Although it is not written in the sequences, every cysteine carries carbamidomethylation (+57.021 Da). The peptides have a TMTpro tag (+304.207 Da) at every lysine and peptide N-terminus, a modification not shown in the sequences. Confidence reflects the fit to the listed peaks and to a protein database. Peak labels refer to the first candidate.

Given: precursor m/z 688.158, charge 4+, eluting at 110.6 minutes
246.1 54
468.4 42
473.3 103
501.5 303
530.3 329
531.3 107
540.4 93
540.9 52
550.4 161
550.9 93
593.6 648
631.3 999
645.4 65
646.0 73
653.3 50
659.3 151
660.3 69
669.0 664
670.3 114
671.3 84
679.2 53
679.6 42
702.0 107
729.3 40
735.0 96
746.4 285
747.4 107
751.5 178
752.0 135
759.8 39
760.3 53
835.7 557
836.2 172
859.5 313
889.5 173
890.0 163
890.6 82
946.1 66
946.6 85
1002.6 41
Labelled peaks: 246.1: y2 +AR; 473.3: y4 +NI; 530.3: y5 +G; 659.3: y6 +E; 746.4: y7 +S; 859.5: y8 +L; 836.2: y15++; 540.4: b4++; 645.4: b6++ +PI; 702.0: b7++ +L; 751.5: b8++ +V; 889.5: b10++ +FE; 946.6: b11++ +L; 1002.6: b12++ +L; 729.3: y7-NH3; 531.3: y5 M+1; 660.3: y6 M+1; 747.4: y7 M+1
ID: DNKLPILVFELLSEGNIAR
Conf.: confident
Not ruled out: none close
PTMs: only the fixed ones; Chemical formula: C113[13C]14H211N27[15N]4O35; Intensity explained: 35%; Cleavages seen: 11 of 18; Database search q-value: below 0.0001; Taxon: Streptomyces formicae; Measured neutral mass: 2748.603 Da; Stretches of unproven order: D1-L4, P5-I6, F9-E10, N16-I17, A18-R19

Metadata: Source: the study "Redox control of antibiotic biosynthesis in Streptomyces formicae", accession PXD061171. Origin (species): Streptomyces formicae. Sample details: material: whole-cell biomass; medium: SFM agar; time: 5 days growth. Proteins were proteolysed with trypsin. Measured on Orbitrap Eclipse (CID). Fragment m/z values are accurate only to about 0.5.